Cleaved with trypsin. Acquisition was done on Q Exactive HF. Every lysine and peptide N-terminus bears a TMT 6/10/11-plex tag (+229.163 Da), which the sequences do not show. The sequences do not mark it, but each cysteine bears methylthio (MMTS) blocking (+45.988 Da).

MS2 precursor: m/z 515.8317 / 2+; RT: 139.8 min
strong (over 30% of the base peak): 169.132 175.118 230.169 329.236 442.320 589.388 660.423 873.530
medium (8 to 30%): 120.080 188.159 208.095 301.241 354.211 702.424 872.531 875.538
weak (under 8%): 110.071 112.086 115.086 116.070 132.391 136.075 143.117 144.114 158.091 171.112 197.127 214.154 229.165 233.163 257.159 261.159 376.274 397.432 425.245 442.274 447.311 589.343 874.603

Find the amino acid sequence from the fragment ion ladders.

Precursor m/z 515.8317 at 2+ works out to 1029.649 Da neutral mass.

Starting from water plus a proton (19.018), the y series reads from the C-terminus:
y1 175.118: +156.100 = R
y 442.274: +267.156 = an unread stretch
y 589.343: +147.069 = F
y 702.424: +113.081 = L/I
MH+ minus the last y ion: 328.23 = V with the terminal +229.16

b ions in order from the N-terminus, measured from a proton (1.007):
b1 329.236: +328.229 = V with the terminal +229.16
b2 442.320: +113.084 = L/I
b3 589.388: +147.068 = F
b4 660.423: +71.035 = A
Beyond the last b ion, up to the whole peptide (MH+, less water): 352.22 = an unread stretch

Across the two ladders, b 660.423 to the complement of y 175.118: 196.12 = tentatively P + V, order unknown

Together the steps give VLFA[196.12]R, with each open stretch written as its mass. Read L as L or I.

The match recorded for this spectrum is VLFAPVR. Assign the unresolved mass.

- PV: calculated 196.121, observed 196.12
Calculated mass 1029.654 Da; observed 1029.649 Da.

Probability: 0.99
Fragment matches:
175.118  y1
442.274  y4
589.343  y5
702.424  y6
329.236  b1
442.320  b2
589.388  b3
660.423  b4
158.091  y1-NH3
257.159  y2-NH3
354.211  y3-NH3
425.245  y4-NH3
301.241  a1
169.132  int. PV-CO
197.127  int. PV
233.163  int. LF-CO
261.159  int. LF
112.086  Imm-R-NH3
120.080  Imm-F
230.169  cleaved tag